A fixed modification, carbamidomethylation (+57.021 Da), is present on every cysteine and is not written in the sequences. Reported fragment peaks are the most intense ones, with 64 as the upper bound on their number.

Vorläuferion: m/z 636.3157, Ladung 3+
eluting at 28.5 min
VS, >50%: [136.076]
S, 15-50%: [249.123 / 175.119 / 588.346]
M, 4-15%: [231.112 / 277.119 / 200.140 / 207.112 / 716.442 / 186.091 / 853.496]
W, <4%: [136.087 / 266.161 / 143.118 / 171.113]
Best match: EFYAGLDEEHKGVKER 90%
Mods: none
Chemical formula: C84H127N23O28
Precursor mass error: +1.7 ppm
Backbone bonds with an ion: 5 of 15
Order not shown by the fragments: E1-F2, Y3-E9, G12-E15
Fragment annotation:
175.119 → y1
588.346 → y5
716.442 → y6
853.496 → y7
277.119 → b2
249.123 → a2
143.118 → int. GL-CO
171.113 → int. GL
266.161 → int. HK
136.076 → immonium Y

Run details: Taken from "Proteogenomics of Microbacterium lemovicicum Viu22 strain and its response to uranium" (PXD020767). Biological source: Microbacterium sp. LEw-1055. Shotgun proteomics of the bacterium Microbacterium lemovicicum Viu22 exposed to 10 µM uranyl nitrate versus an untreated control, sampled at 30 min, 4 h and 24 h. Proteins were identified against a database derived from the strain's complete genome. Experimental condition: strain: Viu22. The digesting enzyme was trypsin. The spectra were recorded on Q Exactive HF.